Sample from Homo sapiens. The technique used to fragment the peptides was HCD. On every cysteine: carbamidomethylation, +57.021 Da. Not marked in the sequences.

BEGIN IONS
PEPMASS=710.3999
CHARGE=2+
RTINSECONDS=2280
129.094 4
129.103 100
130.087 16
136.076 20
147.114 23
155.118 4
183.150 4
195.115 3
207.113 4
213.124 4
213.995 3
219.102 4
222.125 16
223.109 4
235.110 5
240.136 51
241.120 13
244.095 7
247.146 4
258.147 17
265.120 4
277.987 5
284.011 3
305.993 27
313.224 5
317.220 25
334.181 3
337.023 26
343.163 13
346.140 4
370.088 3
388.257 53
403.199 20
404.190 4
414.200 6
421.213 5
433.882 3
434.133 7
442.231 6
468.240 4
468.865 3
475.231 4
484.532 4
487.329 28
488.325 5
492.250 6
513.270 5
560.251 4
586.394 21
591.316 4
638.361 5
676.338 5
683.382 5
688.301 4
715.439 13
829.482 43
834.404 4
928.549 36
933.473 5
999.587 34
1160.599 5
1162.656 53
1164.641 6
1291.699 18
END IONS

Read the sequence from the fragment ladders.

From precursor m/z 710.3999 and charge 2+, the neutral mass comes to 1418.785 Da.

Series: y; read from: C-terminus; start: water plus a proton (19.018):
y1 147.114: +128.096 = K
y3 317.220: +170.106 = tentatively A + V, or G + L/I, order unknown
y4 388.257: +71.037 = A
y5 487.329: +99.072 = V
y6 586.394: +99.065 = V
y7 715.439: +129.045 = E
y8 829.482: +114.043 = N
y9 928.549: +99.067 = V
y10 999.587: +71.038 = A
y11 1162.656: +163.069 = Y
y12 1291.699: +129.043 = E
Last y -> MH+ (whole peptide): 128.09 = K

b series, read from the N-terminus, beginning at a proton (1.007):
b2 258.147: +257.140 = tentatively E + K, or R + T, order unknown
b3 421.213: +163.066 = Y
b4 492.250: +71.037 = A
b5 591.316: +99.066 = V
b7 834.404: +243.088 = tentatively D + Q, or E + N, or G + W, order unknown
b8 933.473: +99.069 = V
b ion 1160.599: +227.126 = tentatively A + R, or L/I + N, or Q + V, order unknown
From: last b ion; to: whole peptide (MH+ - H2O); difference: 241.18 = tentatively K + L/I, order unknown

Joining the ladders at b 1160.599 and y 317.220: 57.02 = G
Joining the ladders at b 1160.599 and y 147.114: 113.09 = L/I

Assigned peptide KEYAVNEVVAGIK, theoretical mass 1418.777 Da. The masses do not tell L from I, so that choice is not read from the ladders.

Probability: 99%
Fragment matches:
m/z 129.10: y1-H2O
m/z 1162.66: y11
m/z 388.26: y4
m/z 240.14: b2-H2O
m/z 829.48: y8
m/z 928.55: y9
m/z 999.59: y10
m/z 487.33: y5
m/z 317.22: y3
m/z 147.11: y1
m/z 586.39: y6
m/z 136.08: imm(Y)
m/z 403.20: b3-H2O
m/z 1291.70: y12
m/z 258.15: b2
m/z 130.09: y1-NH3
m/z 715.44: y7
m/z 241.12: b2-NH3
m/z 343.16: int(VNE)
m/z 244.10: int(NE)
m/z 492.25: b4
m/z 442.23: int(VNEV)
m/z 414.20: int(AVNE)
m/z 933.47: b8
m/z 421.21: b3
m/z 1160.60: b11
m/z 235.11: int(YA)
m/z 834.40: b7
m/z 591.32: b5
m/z 207.11: int(YA-CO)